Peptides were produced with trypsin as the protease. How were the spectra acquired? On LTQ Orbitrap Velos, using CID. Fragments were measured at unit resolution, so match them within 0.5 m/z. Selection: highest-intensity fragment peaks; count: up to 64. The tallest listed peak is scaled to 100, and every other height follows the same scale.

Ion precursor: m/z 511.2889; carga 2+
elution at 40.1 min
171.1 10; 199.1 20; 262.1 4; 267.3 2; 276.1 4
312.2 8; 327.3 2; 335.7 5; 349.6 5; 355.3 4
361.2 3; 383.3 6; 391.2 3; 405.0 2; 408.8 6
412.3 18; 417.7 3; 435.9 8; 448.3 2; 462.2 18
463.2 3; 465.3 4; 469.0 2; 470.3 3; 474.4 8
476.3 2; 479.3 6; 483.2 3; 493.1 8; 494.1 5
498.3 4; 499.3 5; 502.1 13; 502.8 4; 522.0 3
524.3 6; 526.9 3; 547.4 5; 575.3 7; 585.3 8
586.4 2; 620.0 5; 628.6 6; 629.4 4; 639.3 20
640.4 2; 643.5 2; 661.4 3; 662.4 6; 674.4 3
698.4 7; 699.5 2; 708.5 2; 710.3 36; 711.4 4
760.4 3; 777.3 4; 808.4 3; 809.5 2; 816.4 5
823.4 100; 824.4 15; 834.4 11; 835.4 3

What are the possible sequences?
VVLADYVSR (0.99)

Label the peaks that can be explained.
262.1 -> y(2) | 361.2 -> y(3) | 524.3 -> y(4) | 639.3 -> y(5) | 710.3 -> y(6) | 823.4 -> y(7) | 412.3 -> y(7)^2 | 462.2 -> y(8)^2 | 199.1 -> b(2) | 312.2 -> b(3) | 383.3 -> b(4) | 498.3 -> b(5) | 661.4 -> b(6) | 760.4 -> b(7) | 171.1 -> a(2) | 470.3 -> a(5) | 502.1 -> p-H2O^2 | 640.4 -> y(5) 13C | 711.4 -> y(6) 13C | 824.4 -> y(7) 13C

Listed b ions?
b2, b3, b4, b5, b6 and b7.

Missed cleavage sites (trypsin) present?
There are none.

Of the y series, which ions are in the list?
y2, y3, y4, y5, y6, y7 and y8.

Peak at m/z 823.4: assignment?
Ion y(7) is the peak at m/z 823.4: the last 7 residues (LADYVSR), charge 1+.